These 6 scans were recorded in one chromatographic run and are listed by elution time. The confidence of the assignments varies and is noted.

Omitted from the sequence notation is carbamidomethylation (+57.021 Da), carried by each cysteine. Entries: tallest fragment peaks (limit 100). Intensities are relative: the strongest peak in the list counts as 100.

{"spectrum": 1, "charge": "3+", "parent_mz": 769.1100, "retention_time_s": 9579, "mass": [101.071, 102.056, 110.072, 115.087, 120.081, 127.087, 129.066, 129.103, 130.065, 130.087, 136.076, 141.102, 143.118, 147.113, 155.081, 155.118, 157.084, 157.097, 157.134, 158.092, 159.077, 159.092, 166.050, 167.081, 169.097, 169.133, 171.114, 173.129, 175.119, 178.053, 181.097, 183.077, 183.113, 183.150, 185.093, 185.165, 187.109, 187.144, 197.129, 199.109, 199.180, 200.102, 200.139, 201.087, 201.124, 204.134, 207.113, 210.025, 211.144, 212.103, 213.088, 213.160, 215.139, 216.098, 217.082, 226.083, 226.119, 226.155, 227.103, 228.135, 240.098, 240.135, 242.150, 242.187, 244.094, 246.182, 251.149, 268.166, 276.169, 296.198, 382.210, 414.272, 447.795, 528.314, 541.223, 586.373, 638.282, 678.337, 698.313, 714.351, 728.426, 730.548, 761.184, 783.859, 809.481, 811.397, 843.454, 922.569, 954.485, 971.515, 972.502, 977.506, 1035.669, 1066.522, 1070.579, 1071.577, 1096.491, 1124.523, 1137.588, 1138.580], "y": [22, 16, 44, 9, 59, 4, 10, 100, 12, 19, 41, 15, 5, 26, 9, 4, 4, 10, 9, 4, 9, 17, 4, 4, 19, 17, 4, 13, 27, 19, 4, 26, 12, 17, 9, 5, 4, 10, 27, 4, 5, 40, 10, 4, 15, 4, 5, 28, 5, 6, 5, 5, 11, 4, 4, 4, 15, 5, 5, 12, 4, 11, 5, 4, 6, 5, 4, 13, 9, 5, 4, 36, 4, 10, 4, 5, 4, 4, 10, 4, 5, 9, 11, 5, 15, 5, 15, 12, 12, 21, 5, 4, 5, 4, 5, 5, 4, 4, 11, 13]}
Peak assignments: 147.113 (y1 +K); 246.182 (y2 +V); 414.272 (y4 +PA); 528.314 (y5 +N); 728.426 (y7 +SL); 843.454 (y8 +D); 971.515 (y9 +Q); 1070.579 (y10 +V); 200.102 (b2 +AQ); 129.103 (y1-18); 130.087 (y1-17); 954.485 (y9-17); 183.077 (b2-17); 1071.577 (b21-17^2); 101.071 (imm Q)
Rank 1: AQPVVKASVQ(deam)LLVQDSLNPAVK - likely or AQPVVKASVQLLVQDSLNPAVK selected as M+1 - long shot or AQPVVKASVQLLVQ(deam)DSLNPAVK - long shot
Species: Homo sapiens

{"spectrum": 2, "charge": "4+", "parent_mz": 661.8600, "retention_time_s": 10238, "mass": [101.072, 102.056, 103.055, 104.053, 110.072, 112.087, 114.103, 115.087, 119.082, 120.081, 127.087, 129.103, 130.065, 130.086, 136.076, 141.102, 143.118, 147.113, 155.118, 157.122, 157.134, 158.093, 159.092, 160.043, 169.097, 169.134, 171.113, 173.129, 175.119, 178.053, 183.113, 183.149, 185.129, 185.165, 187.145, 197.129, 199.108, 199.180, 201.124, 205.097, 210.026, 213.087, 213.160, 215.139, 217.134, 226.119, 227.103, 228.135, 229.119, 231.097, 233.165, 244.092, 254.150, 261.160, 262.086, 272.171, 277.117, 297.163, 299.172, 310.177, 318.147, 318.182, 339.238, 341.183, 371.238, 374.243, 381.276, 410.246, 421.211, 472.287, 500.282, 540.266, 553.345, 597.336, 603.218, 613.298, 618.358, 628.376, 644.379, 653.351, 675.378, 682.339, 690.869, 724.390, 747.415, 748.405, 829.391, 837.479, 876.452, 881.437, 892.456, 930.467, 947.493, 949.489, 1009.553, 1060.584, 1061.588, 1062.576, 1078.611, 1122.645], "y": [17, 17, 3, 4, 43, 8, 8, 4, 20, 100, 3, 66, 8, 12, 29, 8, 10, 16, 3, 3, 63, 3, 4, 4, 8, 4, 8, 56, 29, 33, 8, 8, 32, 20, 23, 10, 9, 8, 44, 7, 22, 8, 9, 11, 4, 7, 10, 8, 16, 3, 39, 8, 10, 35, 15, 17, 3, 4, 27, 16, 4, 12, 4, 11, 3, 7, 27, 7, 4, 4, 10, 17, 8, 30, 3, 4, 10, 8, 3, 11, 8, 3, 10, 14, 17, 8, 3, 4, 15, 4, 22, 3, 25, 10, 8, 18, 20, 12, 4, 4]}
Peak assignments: 147.113 (y1 +K); 310.177 (y2 +Y); 540.266 (y4 +TE); 653.351 (y5 +I); 724.390 (y6 +A); 837.479 (y7 +L); 1009.553 (y9 +TA); 1122.645 (y10 +L); 185.129 (b2 +AL); 129.103 (y1-18); 130.086 (y1-17); 421.211 (y3-18); 254.150 (b3-18); 157.134 (a2); 101.072 (imm Q); 102.056 (imm E); 110.072 (imm H); 136.076 (imm Y)
Rank 1: ALSIVESEQDKAHILTALAITEYK selected as M+1 - likely or ALSIVESEQ(deam)DKAHILTALAITEYK - long shot
Species: Homo sapiens

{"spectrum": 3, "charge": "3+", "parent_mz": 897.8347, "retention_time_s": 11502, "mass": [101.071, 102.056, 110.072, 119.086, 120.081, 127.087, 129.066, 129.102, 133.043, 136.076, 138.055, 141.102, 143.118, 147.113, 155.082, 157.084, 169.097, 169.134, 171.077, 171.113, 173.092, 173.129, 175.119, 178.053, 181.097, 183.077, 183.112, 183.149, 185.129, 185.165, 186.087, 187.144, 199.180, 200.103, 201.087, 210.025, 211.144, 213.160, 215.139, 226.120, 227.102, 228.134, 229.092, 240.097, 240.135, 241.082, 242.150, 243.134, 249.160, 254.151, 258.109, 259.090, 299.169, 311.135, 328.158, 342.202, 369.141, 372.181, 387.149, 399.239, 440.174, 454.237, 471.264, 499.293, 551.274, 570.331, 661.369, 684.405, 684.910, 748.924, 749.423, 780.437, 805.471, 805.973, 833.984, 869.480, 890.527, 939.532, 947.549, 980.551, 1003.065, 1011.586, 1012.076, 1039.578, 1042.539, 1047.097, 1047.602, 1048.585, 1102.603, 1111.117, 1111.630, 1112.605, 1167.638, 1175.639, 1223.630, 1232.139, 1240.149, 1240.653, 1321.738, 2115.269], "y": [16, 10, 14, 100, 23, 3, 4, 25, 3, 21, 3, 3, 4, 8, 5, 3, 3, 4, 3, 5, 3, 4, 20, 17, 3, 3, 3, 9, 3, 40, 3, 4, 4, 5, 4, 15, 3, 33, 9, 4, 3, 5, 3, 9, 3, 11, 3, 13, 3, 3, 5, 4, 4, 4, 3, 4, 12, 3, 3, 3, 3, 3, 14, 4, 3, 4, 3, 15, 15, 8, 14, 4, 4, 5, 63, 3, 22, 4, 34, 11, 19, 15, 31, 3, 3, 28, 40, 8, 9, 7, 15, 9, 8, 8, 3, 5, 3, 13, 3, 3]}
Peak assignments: 175.119 (y1 +R); 471.264 (y4 +PQA); 570.331 (y5 +V); 399.239 (y7^2 +AR); 499.293 (y9^2 +SL); 684.405 (y13^2); 748.924 (y14^2 +E); 805.471 (y15^2 +L); 833.984 (y16^2 +G); 890.527 (y17^2 +L); 947.549 (y18^2 +N); 1011.586 (y19^2 +Q); 1047.097 (y20^2 +A); 1175.639 (y22^2 +EQ); 1240.149 (y23^2 +E); 213.160 (b2 +VL); 342.202 (b3 +E); 1111.117 (b21^2); 454.237 (y4-17); 780.437 (y7-17); 980.551 (y9-17); 1003.065 (y19-17^2); 1102.603 (b21-17^2); 185.165 (a2); 369.141 (internal-EEQ-18); 387.149 (internal-EEQ); 101.071 (imm Q); 102.056 (imm E); 684.910 (y13^2 M+1); 749.423 (y14^2 M+1); 805.973 (y15^2 M+1); 1047.602 (y20^2 M+1)
Rank 1: VLEEQAQNLGLEGTLVSLARVPQAR - near certain
Precursor error: +4.0 ppm; Intensity explained: 48%; Species: Homo sapiens

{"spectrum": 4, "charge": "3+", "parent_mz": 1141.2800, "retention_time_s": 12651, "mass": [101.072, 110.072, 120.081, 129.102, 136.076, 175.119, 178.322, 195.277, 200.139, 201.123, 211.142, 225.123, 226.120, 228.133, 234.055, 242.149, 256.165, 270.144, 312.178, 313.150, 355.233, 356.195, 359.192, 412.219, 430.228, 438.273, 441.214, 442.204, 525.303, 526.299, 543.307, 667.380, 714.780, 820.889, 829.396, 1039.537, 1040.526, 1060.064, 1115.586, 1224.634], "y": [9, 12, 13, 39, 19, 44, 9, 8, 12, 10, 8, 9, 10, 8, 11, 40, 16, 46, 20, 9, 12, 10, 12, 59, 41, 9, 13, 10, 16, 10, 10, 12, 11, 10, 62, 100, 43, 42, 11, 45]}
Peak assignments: 175.119 (y1 +R); 312.178 (y2 +H); 441.214 (y3 +E); 829.396 (y6 +PQY); 1039.537 (y8 +PL); 1224.634 (y10 +GK); 1060.064 (y19^2); 359.192 (b4); 430.228 (b5 +A); 543.307 (b6 +L); 1115.586 (y20-17^2); 270.144 (b3-18); 412.219 (b5-18); 525.303 (b6-18); 200.139 (internal-NL-28); 201.123 (internal-TV); 211.142 (internal-PL); 226.120 (internal-QP); 228.133 (internal-NL); 242.149 (internal-LQ); 256.165 (internal-AAL); 313.150 (internal-PTGG); 355.233 (internal-LLQ); 356.195 (internal-LQN); 101.072 (imm Q); 110.072 (imm H); 136.076 (imm Y)
Rank 1: STVAALLQNLYQPTGGQLLLDGKPLPQYEHR selected as M+1 - likely or STVAALLQN(deam)LYQPTGGQLLLDGKPLPQYEHR - long shot or STVAALLQ(deam)NLYQPTGGQLLLDGKPLPQYEHR - long shot or STVAALLQNLYQ(deam)PTGGQLLLDGKPLPQYEHR - long shot
Species: Homo sapiens

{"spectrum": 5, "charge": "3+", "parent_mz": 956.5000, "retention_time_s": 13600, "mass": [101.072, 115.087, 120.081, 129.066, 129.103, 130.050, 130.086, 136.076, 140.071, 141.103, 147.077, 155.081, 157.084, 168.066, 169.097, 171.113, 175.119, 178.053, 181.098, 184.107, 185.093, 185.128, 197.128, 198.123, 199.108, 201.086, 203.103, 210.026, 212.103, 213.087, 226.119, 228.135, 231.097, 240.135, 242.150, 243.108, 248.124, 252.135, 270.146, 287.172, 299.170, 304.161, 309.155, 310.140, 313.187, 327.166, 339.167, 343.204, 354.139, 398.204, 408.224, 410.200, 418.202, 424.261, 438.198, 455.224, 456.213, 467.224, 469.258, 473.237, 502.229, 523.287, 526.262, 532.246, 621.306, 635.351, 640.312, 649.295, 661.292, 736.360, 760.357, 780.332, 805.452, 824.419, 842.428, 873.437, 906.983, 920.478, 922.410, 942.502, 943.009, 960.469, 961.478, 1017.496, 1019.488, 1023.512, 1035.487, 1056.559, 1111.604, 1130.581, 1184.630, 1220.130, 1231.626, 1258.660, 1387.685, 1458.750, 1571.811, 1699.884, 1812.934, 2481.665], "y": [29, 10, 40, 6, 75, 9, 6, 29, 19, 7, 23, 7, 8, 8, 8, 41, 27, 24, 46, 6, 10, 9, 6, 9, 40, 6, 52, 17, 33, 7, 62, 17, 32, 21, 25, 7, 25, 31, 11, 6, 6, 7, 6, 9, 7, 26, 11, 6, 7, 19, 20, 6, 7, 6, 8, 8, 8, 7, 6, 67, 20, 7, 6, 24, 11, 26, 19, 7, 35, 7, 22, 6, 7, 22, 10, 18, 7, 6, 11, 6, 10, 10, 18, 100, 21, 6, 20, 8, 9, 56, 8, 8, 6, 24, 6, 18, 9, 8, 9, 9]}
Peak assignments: 175.119 (y1 +R); 304.161 (y2 +E); 418.202 (y3 +N); 532.246 (y4 +N); 661.292 (y5 +E); 760.357 (y6 +V); 873.437 (y7 +L); 960.469 (y8 +S); 1017.496 (y9 +G); 1130.581 (y10 +L); 1258.660 (y11 +K); 1458.750 (y13 +AE); 1571.811 (y14 +L); 1699.884 (y15 +Q); 906.983 (y16^2 +L); 942.502 (y17^2 +A); 1056.559 (y19^2 +N(deam)L); 1184.630 (y21^2 +QQ); 1220.130 (y22^2 +A); 231.097 (b2 +TE); 1111.604 (y20-18^2); 213.087 (b2-18); 310.140 (b3-18); 203.103 (a2); 252.135 (internal-PTA-18); 270.146 (internal-PTA); 313.187 (internal-ALQ); 398.204 (internal-PTAQ); 526.262 (internal-PTAQQ); 101.072 (imm Q); 943.009 (y17^2 M+1)
Rank 1: TEPTAQQN(deam)LALQLAEKLGSLVENNER - likely or TEPTAQ(deam)QNLALQLAEKLGSLVENNER - long shot or TEPTAQQ(deam)NLALQLAEKLGSLVENNER - long shot

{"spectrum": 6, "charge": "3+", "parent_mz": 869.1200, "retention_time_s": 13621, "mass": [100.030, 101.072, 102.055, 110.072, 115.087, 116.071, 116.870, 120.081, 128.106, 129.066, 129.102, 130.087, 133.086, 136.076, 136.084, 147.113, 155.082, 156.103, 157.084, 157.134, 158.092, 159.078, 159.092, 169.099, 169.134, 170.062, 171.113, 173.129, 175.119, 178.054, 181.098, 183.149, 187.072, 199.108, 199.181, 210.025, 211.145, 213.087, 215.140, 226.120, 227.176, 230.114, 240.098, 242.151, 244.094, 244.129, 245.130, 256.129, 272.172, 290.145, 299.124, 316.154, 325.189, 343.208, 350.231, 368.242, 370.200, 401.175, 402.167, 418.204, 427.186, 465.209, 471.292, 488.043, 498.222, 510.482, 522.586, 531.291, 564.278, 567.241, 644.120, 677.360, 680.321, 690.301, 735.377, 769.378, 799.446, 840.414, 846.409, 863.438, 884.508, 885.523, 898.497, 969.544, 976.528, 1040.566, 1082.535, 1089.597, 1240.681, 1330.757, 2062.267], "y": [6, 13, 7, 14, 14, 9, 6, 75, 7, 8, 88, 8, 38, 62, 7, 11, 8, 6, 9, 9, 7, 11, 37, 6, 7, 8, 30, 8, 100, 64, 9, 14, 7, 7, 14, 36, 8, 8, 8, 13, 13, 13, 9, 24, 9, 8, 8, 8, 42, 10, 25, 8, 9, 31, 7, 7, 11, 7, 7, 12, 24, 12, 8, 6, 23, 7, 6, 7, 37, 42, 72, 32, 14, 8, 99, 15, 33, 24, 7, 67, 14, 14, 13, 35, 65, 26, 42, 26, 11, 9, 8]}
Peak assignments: 175.119 (y1 +R); 290.145 (y2 +D); 418.204 (y3 +Q); 531.291 (y4 +I); 735.377 (y6 +GF); 863.438 (y7 +Q); 976.528 (y8 +L); 1089.597 (y9 +L); 1330.757 (y12 +GAL); 158.092 (y1-17); 401.175 (y3-17); 846.409 (y7-17); 230.114 (internal-TGA); 242.151 (internal-GAL); 256.129 (internal-GPT); 101.072 (imm Q); 102.055 (imm E); 120.081 (imm F)
Rank 1: GGGPTSSEQIMKTGALLLQGFIQDR selected as M+1 - very likely
Intensity explained: 30%; Species: Homo sapiens

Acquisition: Sample origin: Homo sapiens. Sample conditions: material: peripheral blood mononuclear cells; treatment: inflammatory stimulation; extract: cytoplasmic protein fraction; method: Q Exactive, shotgun LC-MS/MS. Cleaved with trypsin. Peptide fragmentation: HCD.